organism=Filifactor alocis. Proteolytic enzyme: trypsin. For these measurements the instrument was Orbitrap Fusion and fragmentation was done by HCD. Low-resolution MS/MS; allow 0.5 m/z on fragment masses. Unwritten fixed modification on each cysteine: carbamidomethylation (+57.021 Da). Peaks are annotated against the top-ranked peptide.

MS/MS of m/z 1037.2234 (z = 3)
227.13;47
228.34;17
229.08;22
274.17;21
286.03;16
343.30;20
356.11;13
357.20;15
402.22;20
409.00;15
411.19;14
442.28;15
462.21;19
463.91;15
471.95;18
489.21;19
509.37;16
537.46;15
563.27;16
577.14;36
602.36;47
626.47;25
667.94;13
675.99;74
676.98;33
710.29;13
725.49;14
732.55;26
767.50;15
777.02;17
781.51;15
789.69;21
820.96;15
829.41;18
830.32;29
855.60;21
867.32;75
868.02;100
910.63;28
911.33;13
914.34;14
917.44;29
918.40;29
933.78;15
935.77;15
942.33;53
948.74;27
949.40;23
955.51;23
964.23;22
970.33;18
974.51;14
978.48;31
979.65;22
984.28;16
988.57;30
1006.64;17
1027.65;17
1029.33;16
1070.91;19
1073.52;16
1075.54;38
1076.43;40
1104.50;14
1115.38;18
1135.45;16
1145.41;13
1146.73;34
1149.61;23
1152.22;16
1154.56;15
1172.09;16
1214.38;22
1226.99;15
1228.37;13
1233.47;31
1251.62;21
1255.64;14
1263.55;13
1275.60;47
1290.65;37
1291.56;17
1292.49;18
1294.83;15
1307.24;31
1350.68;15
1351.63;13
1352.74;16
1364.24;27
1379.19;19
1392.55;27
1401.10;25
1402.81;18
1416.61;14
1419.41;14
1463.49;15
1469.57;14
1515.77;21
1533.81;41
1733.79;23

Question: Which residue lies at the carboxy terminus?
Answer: Arginine, symbol R.

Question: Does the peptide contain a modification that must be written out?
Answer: Modifications to report: none.

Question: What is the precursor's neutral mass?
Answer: By the relation M = (m/z − 1.00728) × 3, M is 3108.648 Da.

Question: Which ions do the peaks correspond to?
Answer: {"274.17": "y2 +VR", "402.22": "y4 +GA", "489.21": "y5 +S", "602.36": "y6 +L", "830.32": "y8 +EV", "917.44": "y9 +S", "988.57": "y10 +A", "1075.54": "y11 +S", "1146.73": "y12 +A", "1233.47": "y13 +S", "1290.65": "y14 +G", "710.29": "y15^2+ +E", "1533.81": "y16 +N", "767.50": "y16^2+", "829.41": "b8", "942.33": "b9 +I", "471.95": "b9^2+", "577.14": "b11^2+ +PL", "1251.62": "b12 +V", "626.47": "b12^2+", "1350.68": "b13 +V", "675.99": "b13^2+", "732.55": "b14^2+ +L", "910.63": "b17^2+ +INE", "227.13": "b2-17", "1291.56": "y14 M+1", "1351.63": "b13 M+1"}

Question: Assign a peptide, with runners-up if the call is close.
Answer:
1) SRDGGELNIPLVVLINEGSASASEVLSGAVR [confident, 99%]